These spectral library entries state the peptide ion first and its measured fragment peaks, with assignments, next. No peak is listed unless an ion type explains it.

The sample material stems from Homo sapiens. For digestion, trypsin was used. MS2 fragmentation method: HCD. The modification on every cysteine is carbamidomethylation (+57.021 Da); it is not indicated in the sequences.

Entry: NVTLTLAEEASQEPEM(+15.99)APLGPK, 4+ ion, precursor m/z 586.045
mz:129.10; I:0.110; ion:y(1)-H2O
mz:141.10; I:0.119; ion:internal-AP-CO
mz:169.10; I:0.124; ion:internal-AP
mz:173.09; I:0.069; ion:internal-AE-CO
mz:186.12; I:0.864; ion:a(2)
mz:187.14; I:0.145; ion:internal-TL-CO
mz:198.09; I:0.069; ion:internal-SQ-H2O
mz:199.11; I:0.093; ion:internal-EP-CO
mz:201.09; I:0.218; ion:internal-AE
mz:214.12; I:0.341; ion:b(2)
mz:215.14; I:0.108; ion:internal-TL
mz:216.10; I:0.313; ion:internal-SQ
mz:227.10; I:0.210; ion:internal-EP
mz:241.08; I:0.196; ion:internal-EE-H2O
mz:244.17; I:0.078; ion:y(2)
mz:258.11; I:0.148; ion:internal-QE
mz:259.09; I:0.136; ion:internal-EE
mz:269.12; I:0.057; ion:internal-ASQ-H2O
mz:287.14; I:0.066; ion:internal-ASQ
mz:297.16; I:0.140; ion:b(3)-H2O
mz:301.19; I:0.228; ion:y(3)
mz:312.12; I:0.088; ion:internal-AEE-H2O
mz:315.17; I:0.067; ion:b(3)
mz:330.13; I:0.127; ion:internal-AEE
mz:345.14; I:0.227; ion:internal-SQE
mz:374.14; I:0.167; ion:internal-PEM(+15.99)
mz:410.24; I:0.159; ion:b(4)-H2O
mz:416.18; I:0.151; ion:internal-EASQ
mz:446.25; I:0.079; ion:y(9)-CH4SO++
mz:469.24; I:0.078; ion:y(9)-H2O++
mz:478.25; I:0.649; ion:y(9)++
mz:529.30; I:0.142; ion:b(5)
mz:582.36; I:0.452; ion:y(6)
mz:624.37; I:0.244; ion:b(6)-H2O
mz:642.38; I:0.148; ion:b(6)
mz:665.40; I:0.122; ion:y(7)-CH4SO
mz:695.41; I:0.085; ion:b(7)-H2O
mz:713.42; I:0.103; ion:b(7)
mz:729.40; I:0.414; ion:y(7)
mz:824.45; I:0.067; ion:b(8)-H2O
mz:825.44; I:0.060; ion:b(8)-NH3
mz:842.46; I:0.081; ion:b(8)
mz:858.44; I:0.085; ion:y(8)
mz:891.49; I:0.228; ion:y(9)-CH4SO
mz:955.49; I:1.000; ion:y(9)
mz:1084.53; I:0.149; ion:y(10)
Estimated probability: 0.99